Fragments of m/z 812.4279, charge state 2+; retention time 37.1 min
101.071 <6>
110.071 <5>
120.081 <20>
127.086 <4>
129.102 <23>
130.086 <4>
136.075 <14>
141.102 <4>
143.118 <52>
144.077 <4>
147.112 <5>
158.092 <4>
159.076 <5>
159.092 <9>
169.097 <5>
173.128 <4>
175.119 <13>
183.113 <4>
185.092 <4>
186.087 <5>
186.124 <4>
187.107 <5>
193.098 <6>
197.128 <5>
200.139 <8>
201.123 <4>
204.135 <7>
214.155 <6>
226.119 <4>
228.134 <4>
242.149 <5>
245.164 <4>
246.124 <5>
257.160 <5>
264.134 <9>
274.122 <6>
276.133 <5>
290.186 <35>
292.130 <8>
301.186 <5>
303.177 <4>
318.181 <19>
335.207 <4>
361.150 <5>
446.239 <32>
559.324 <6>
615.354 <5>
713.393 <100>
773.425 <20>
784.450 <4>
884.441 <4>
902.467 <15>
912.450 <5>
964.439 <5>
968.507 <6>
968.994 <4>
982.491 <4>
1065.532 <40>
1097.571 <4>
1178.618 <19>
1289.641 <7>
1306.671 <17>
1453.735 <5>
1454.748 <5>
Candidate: (+57.02)-IFQIYEGTAQIQR (85%)
PTMs: carbamidomethylation on the N-terminus | Share of listed intensity explained: 54% | Cleavages seen: 9 of 12 | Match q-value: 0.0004 | Protein match: Medium-chain specific acyl-CoA dehydrogenase, mitochondrial (ACADM, A0A3Q2HVF7) | Stretches of unproven order: G7-T8, A9-I11
Fragment assignments: 101.071 is Imm-Q, 120.081 is Imm-F, 136.075 is Imm-Y, 143.118 is a1, 158.092 is y1-NH3, 159.076 is int GT, 175.119 is y1, 214.155 is int QI-CO, 242.149 is int QI, 276.133 is int FQ, 290.186 is a2, 303.177 is y2, 318.181 is b2, 446.239 is b3, 559.324 is b4, 615.354 is y5, 773.425 is y7, 902.467 is y8, 1065.532 is y9, 1178.618 is y10, 1289.641 is y11-NH3, 1306.671 is y11, 1453.735 is y12, 1454.748 is y12 13C

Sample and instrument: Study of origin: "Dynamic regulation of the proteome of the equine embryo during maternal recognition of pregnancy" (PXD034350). The analysed material came from Equus caballus. Experimental condition: material: embryo (conceptus). Peptides were generated by digestion with trypsin. Acquisition: HCD on Q Exactive HF.